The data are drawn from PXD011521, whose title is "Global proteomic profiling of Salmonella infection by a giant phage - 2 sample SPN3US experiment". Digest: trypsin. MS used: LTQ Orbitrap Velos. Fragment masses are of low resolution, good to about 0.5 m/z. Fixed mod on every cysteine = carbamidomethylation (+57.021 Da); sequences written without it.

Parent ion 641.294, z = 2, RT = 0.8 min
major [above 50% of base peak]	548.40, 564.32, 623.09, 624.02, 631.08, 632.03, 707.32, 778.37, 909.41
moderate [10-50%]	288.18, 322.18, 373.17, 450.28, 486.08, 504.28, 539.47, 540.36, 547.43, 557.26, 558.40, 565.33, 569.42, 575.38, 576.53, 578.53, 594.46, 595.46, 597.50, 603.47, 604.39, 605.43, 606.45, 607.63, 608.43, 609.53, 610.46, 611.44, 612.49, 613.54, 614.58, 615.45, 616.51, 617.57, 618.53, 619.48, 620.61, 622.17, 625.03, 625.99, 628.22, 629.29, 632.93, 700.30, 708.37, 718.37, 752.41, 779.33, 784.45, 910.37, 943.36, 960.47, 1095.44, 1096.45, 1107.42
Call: SVGEMAE[+14.0157]NQFR, fairly confident
Formula: C53H84N16O19S | Theoretical neutral mass: 1280.5819 Da | Intensity explained: 46% | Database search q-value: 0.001
Ions assigned: 322.18 = y2 | 450.28 = y3 | 564.32 = y4 | 707.32 = y5 | 778.37 = y6 | 909.41 = y7 | 1095.44 = y9 | 548.40 = y9^2+ | 373.17 = b4 | 504.28 = b5 | 575.38 = b6 | 718.37 = b7 | 960.47 = b9 | 1107.42 = b10 | 557.26 = b6-H2O | 700.30 = b7-H2O | 943.36 = b9-NH3 | 632.03 = precursor-H2O^2+ | 558.40 = b6-H2O M+1 | 565.33 = y4 M+1 | 708.37 = y5 M+1 | 779.33 = y6 M+1 | 910.37 = y7 M+1 | 1096.45 = y9 M+1